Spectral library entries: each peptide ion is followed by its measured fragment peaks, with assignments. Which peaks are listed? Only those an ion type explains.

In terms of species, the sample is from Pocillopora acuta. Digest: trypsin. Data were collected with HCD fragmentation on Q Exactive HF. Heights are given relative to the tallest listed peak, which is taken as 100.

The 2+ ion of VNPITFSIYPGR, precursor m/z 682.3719
120.081	4	F immonium
175.119	4	y1
183.149	57	internal PI-CO
186.124	5	a2
197.092	9	b2-NH3
197.128	11	internal IT-H2O
211.144	25	internal PI
214.118	32	b2
215.139	12	internal IT
294.145	3	b3-NH3
311.171	10	b3
325.188	4	internal NPI
329.192	19	y3
475.232	3	y4-NH3
492.257	22	y4
566.811	8	y10-H2O^2
575.816	9	y10^2
605.340	14	y5
692.372	38	y6
839.439	42	y7
922.475	2	y8-H2O
940.488	100	y8
1053.573	14	y9
1150.626	39	y10
Confidence: 99%

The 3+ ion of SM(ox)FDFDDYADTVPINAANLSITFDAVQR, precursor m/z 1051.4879
228.134	5	internal IN
235.075	17	b2
257.125	6	internal NAA
303.177	11	y2
325.188	28	internal PIN
371.166	5	internal NAAN
382.141	6	b3
396.225	21	internal PINA
402.248	7	y3
473.284	32	y4
497.170	11	b4
581.305	18	internal PINAAN
588.311	16	y5
644.235	5	b5
735.380	28	y6
759.260	6	b6
836.427	70	y7
856.284	6	b7-H2O
856.950	6	y16-NH3^2
865.473	12	y16^2
874.290	12	b7
949.512	39	y8
1018.547	5	y9-H2O
1036.543	100	y9
1037.346	8	b8
1149.630	28	y10
1223.404	6	b10
1246.650	6	y11-NH3
1263.674	43	y11
1306.449	10	b11-H2O
1317.681	5	y12-NH3
1334.715	29	y12
1405.748	11	y13
1423.515	8	b12
1502.771	5	y14-NH3
1519.791	19	y14
1712.906	11	y16-NH3
1729.927	32	y16
Confidence: 99%

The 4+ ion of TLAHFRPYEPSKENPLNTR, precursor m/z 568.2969
175.119	37	y1
187.144	100	a2
215.139	32	b2
300.677	25	y5^2
390.209	30	y3
497.005	17	y16^4
497.253	18	y16^4 isotope
503.294	20	y4
578.306	18	y10^2
600.348	81	y5
606.808	14	b10^2
616.650	19	y15^3
662.330	53	y16^3
686.017	48	y17^3
714.390	35	y6
843.426	28	y7
Confidence: 99%

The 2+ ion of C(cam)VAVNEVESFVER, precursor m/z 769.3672
120.081	91	F immonium
133.043	16	a1
175.119	40	y1
232.111	100	a2
260.107	60	b2
331.143	78	b3
637.330	19	y5
766.372	26	y6
865.443	31	y7
994.488	21	y8
1108.526	61	y9
1207.597	27	y10
1278.633	52	y11
Confidence: 99%